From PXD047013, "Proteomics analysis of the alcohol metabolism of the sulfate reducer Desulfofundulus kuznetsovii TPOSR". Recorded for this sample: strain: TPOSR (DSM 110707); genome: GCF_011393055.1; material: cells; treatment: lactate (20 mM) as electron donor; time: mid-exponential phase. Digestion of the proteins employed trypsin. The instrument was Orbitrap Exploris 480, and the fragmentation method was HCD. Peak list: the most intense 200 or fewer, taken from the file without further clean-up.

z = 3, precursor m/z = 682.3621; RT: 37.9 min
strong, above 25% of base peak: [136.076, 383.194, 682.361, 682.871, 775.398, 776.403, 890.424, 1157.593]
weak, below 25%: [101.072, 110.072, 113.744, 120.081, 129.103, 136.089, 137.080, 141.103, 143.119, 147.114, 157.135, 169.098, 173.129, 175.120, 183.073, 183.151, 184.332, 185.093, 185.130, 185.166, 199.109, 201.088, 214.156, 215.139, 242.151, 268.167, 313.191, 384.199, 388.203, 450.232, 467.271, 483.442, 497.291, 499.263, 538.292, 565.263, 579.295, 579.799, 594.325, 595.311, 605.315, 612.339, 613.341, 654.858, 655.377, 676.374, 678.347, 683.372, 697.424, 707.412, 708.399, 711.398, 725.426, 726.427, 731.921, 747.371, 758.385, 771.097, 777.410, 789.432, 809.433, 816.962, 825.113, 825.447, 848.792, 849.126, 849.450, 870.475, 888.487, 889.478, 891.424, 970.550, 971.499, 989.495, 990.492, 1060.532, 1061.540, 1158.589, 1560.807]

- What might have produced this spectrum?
  QIAELGIYPAVDPLDSTSR
How sure: 0.99
Not ruled out: -

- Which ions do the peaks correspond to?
  y1 at 175.12, y4 at 450.23, y5 at 565.26, y6 at 678.35, y7 at 775.40, y7++ at 388.20, y8 at 890.42, y9 at 989.50, y10 at 1060.53, y11 at 1157.59, y11++ at 579.30, b2 at 242.15, b3 at 313.19, b6 at 612.34, b7 at 725.43, b8 at 888.49, b5-NH3 at 538.29, b6-H2O at 594.33, b6-NH3 at 595.31, b7-H2O at 707.41, b7-NH3 at 708.40, b8-H2O at 870.48, a1 at 101.07, a2 at 214.16, a7 at 697.42, prec+++ at 682.36, internal-PA-CO at 141.10, internal-IA-CO at 157.14, internal-PA at 169.10, internal-IA at 185.13, internal-AE at 201.09, internal-PAV at 268.17, internal-PAVD at 383.19, imm Y at 136.08, imm Y isotope at 137.08, internal-PAVD isotope at 384.20, y11++ isotope at 579.80, b6 isotope at 613.34, b7 isotope at 726.43, y7 isotope at 776.40, y7 2nd isotope at 777.41, y8 isotope at 891.42, y9 isotope at 990.49, y10 isotope at 1061.54, y11 isotope at 1158.59